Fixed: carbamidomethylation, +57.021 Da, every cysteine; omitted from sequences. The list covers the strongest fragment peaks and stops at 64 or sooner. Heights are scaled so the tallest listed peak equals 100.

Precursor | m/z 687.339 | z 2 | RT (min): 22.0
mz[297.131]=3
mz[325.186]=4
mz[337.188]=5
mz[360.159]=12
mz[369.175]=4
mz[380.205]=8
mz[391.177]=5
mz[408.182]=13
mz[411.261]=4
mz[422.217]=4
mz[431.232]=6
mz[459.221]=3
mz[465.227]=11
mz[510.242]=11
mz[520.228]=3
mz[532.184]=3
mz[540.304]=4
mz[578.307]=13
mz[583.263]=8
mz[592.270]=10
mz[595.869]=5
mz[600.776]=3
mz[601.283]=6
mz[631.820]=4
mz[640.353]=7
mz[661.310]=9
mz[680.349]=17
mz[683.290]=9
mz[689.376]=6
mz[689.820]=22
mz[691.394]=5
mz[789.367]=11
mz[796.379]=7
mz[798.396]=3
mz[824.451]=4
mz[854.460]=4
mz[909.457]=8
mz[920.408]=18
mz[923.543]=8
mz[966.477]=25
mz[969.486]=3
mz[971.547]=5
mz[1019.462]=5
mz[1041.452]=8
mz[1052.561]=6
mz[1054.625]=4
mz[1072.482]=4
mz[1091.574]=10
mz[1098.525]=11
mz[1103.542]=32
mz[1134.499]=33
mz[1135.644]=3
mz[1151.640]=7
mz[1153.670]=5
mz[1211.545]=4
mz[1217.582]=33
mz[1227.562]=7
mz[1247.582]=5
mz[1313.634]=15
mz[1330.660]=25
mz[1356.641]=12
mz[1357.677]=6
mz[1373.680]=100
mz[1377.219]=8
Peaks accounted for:
mz,ion
337.188,b6-H2O++
380.205,a3+
391.177,b3-NH3+
422.217,internal-NHGI
465.227,b4+
520.228,y4+
578.307,b5+
600.776,y10-NH3++
683.290,y5+
691.394,b6+
796.379,y6+
854.460,b7+
909.457,y7+
966.477,y8+
969.486,b8+
1098.525,b9+
1103.542,y9+
1217.582,y10+
1227.562,b10+
1373.680,precursor+
Best candidate: [+43.0058]-INHGILYDEEK, 0.75 or something unlisted, 0.25
Measured neutral mass: 1372.663 Da

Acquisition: Sampled organism(s): Homo sapiens. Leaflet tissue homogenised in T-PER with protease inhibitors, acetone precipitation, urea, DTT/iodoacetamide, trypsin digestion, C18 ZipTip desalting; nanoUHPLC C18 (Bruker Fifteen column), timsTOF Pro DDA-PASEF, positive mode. Enzymatic digestion was performed using trypsin.